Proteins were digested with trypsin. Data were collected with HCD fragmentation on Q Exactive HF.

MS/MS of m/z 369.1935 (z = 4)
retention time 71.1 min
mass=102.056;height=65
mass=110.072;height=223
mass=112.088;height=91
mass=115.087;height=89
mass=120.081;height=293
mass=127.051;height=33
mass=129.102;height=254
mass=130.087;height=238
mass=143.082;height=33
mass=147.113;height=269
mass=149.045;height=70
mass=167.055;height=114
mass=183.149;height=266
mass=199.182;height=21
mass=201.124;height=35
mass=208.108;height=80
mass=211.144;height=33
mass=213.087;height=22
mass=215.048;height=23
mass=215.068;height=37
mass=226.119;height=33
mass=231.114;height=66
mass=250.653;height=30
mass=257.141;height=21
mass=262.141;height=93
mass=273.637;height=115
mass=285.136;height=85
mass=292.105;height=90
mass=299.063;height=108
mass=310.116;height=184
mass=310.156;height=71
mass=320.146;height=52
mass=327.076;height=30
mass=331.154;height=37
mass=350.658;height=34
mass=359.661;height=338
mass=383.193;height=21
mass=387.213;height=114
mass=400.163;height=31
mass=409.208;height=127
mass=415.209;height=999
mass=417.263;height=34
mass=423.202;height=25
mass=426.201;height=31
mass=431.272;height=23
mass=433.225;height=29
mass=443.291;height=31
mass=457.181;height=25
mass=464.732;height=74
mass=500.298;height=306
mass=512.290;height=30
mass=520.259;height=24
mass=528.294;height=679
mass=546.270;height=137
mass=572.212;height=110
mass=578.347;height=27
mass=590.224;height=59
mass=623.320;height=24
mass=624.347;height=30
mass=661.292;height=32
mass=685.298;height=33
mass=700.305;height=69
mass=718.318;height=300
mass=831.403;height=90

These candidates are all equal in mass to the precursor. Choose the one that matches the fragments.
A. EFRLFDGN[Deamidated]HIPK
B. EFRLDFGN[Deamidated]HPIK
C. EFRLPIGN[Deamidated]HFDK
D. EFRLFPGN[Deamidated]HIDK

Answer: C
b and y ions matched to peaks: 4 for A, 4 for B, 13 for C and 6 for D.

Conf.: very high
Peak assignments:
415.209 → b(3)-H2O
528.294 → b(4)-H2O
359.661 → y(6)(2+)
718.318 → y(6)
120.081 → imm. F
147.113 → y(1)
183.149 → int(LP-CO)
129.102 → y(1)-H2O
130.087 → y(1)-NH3
110.072 → imm. H
310.116 → int(GN[Deamidated]H)
546.270 → y(4)
409.208 → y(3)
273.637 → y(4)(2+)
262.141 → y(2)
112.088 → imm. R-NH3
831.403 → y(7)
285.136 → int(HF)
208.108 → b(3)-H2O(2+)
464.732 → y(8)(2+)
310.156 → y(8)(3+)
700.305 → y(6)-H2O
102.056 → a(1)
331.154 → y(5)(2+)
350.658 → y(6)-H2O(2+)
417.263 → int(FRL)
211.144 → int(LP)
661.292 → y(5)
400.163 → int(N[Deamidated]HF)
433.225 → b(3)
457.181 → int(GN[Deamidated]HF)
423.202 → int(IGN[Deamidated]H)
383.193 → int(PIGN[Deamidated])
257.141 → int(HF-CO)